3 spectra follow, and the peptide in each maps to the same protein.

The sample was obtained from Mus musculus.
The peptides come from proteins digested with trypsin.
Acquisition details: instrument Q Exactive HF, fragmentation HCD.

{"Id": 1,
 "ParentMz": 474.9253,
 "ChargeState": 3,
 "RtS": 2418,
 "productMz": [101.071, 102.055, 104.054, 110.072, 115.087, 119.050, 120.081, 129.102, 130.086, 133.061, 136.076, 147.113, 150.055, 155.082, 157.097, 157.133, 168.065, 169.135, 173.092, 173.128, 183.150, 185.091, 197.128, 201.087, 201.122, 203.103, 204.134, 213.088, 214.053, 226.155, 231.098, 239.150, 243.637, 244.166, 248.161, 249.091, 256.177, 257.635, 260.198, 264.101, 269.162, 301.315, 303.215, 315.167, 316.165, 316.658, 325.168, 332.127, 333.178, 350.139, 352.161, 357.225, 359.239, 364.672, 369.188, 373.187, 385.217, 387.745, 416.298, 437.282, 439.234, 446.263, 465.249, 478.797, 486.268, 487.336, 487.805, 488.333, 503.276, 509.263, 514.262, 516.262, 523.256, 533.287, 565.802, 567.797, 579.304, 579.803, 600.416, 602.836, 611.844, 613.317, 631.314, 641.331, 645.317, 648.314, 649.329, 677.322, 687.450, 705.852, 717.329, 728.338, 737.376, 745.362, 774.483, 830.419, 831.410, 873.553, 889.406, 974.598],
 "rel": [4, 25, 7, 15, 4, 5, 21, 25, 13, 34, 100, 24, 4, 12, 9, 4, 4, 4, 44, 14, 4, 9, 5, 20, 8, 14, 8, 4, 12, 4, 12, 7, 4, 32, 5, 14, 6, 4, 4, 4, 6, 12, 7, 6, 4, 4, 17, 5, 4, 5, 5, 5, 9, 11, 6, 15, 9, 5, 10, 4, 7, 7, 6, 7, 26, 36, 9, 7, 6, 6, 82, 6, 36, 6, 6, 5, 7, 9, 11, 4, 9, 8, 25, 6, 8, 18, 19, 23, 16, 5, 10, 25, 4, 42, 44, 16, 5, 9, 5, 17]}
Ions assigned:
ion	m/z
y1 +K	147.113
y2 +R	303.215
y3 +I	416.298
y4 +A	487.336
y5 +L	600.416
y6 +S	687.450
y7 +S	774.483
y7++	387.745
y8 +V	873.553
y8++	437.282
y9 +T	974.598
y9++	487.805
y11++ +TM(ox)	611.844
b2 +AE	201.087
y1-H2O	129.102
y1-NH3	130.086
y9-H2O++	478.797
y11-H2O++	602.836
a2	173.092
int(TM(ox)T-H2O)	332.127
int(TM(ox)T)	350.139
Imm-E	102.055
Imm-M	104.054
Best candidate: AETM(ox)TVSSLAIRK 99%

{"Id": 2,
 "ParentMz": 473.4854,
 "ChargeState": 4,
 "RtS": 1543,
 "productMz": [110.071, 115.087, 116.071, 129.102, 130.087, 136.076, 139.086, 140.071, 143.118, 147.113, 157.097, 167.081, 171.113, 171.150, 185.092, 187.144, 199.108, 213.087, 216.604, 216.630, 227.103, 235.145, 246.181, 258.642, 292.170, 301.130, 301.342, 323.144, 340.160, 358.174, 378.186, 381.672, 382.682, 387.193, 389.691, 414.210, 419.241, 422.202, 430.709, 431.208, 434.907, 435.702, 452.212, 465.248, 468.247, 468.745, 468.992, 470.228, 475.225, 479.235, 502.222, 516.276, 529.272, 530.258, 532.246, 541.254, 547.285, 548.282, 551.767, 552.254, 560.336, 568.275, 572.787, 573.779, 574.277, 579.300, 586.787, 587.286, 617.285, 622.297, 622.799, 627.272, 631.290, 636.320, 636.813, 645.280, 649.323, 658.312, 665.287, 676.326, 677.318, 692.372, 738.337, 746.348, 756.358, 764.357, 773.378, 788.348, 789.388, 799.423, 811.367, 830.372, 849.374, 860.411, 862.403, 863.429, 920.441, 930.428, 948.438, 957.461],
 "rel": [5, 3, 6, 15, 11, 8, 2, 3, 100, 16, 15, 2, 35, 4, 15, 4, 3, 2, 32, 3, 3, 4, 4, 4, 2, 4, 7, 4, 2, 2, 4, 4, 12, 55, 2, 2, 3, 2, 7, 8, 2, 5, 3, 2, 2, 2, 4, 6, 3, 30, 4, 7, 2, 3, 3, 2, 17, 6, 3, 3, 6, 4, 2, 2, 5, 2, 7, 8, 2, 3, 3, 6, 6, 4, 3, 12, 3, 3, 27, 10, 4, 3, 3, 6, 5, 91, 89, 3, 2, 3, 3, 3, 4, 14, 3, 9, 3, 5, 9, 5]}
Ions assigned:
ion	m/z
y1 +K	147.113
y4 +ERD	547.285
y5 +E	676.326
y6 +P	773.378
y6++	387.193
y7 +S	860.411
y7++	430.709
y8 +P	957.461
y8++	479.235
y13+++	541.254
y14+++ +V	574.277
b2 +AV	171.113
y1-H2O	129.102
y1-NH3	130.087
y4-H2O	529.272
y4-NH3	530.258
y5-H2O	658.312
y6-NH3	756.358
y6-H2O++	378.186
y8-H2O++	470.228
a2	143.118
int(PS-CO)	157.097
int(PS-H2O)	167.081
int(PS)	185.092
int(PE-CO)	199.108
int(DP)	213.087
int(PE)	227.103
int(VYR)	419.241
int(RETD)	502.222
int(VYRE)	548.282
int(PEERD)	627.272
Imm-Y	136.076
Best candidate: AVVYRETDPSPEERDK 99%

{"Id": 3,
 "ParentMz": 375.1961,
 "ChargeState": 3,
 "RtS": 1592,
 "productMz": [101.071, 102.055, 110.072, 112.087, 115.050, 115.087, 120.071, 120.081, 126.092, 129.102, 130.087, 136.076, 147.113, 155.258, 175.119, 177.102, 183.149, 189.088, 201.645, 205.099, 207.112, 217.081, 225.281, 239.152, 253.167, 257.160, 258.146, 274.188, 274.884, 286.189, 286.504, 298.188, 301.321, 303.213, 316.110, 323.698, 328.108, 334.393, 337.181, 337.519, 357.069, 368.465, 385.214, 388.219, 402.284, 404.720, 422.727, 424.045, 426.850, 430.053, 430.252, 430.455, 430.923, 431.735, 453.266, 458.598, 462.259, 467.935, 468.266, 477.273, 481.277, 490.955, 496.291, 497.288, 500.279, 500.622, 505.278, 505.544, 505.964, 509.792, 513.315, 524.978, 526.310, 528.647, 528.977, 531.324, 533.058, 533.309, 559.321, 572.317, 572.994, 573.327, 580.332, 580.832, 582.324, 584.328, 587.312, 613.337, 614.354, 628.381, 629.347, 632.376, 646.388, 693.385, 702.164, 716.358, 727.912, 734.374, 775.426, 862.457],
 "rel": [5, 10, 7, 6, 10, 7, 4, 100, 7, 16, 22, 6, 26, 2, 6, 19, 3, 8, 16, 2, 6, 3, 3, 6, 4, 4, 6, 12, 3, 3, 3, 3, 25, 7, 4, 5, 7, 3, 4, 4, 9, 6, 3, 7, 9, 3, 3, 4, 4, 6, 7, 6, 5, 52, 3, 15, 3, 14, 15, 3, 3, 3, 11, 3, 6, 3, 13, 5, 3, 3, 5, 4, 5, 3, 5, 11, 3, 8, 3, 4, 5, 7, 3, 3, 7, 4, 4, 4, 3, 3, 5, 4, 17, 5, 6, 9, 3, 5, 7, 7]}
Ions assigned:
ion	m/z
y1 +K	147.113
y5	646.388
y5++	323.698
y6 +E	775.426
y6++	388.219
y7 +S	862.457
y7++	431.735
y8+++ +F	337.181
b2 +GG	115.050
y1-H2O	129.102
y1-NH3	130.087
y2-H2O	258.146
y5-H2O	628.381
y7-H2O++	422.727
int(ETRI)	500.279
Imm-E	102.055
Imm-R-NH3	112.087
Imm-F	120.081
y8+++ isotope	337.519
Best candidate: GGFSETRIEK 99%

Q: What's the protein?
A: Band 4.1-like protein 1 (Epb41l1, Q9Z2H5).

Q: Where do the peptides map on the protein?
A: AETMTVSSLAIRK (696-708), GGFSETRIEK (815-824), AVVYRETDPSPEERDK (859-874).

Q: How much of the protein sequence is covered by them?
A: They cover 39 of 879 residues (4%).